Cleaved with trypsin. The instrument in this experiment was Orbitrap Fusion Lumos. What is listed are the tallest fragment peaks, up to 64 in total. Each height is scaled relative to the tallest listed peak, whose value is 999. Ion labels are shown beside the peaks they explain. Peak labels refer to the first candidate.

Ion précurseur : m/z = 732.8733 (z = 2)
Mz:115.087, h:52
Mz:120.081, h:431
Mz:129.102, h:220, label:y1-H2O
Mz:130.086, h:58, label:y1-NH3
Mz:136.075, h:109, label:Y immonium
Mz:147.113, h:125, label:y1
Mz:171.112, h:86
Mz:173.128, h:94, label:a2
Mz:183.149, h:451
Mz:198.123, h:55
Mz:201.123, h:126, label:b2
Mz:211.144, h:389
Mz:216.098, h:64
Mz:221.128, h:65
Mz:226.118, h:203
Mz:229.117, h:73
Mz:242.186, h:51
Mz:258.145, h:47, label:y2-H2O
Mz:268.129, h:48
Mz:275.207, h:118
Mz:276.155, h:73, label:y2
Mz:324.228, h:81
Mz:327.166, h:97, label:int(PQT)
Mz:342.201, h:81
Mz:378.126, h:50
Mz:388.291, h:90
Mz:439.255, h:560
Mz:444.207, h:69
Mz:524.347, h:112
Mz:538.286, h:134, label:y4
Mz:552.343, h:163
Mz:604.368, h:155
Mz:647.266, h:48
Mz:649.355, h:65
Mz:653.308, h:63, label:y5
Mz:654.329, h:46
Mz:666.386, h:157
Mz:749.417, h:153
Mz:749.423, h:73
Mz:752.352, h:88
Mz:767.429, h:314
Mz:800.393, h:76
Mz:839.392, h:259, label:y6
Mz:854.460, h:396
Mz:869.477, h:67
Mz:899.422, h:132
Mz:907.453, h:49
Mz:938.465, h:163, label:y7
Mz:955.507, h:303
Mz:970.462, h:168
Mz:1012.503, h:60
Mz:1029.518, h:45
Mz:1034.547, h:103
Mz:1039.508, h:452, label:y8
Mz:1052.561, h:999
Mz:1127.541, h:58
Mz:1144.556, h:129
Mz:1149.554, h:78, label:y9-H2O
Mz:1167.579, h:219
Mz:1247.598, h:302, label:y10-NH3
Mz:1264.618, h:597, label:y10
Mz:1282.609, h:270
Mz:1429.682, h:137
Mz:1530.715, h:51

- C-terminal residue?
  Lysine (K)

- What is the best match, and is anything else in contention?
  ISPQTVWDYVEK, probability 99%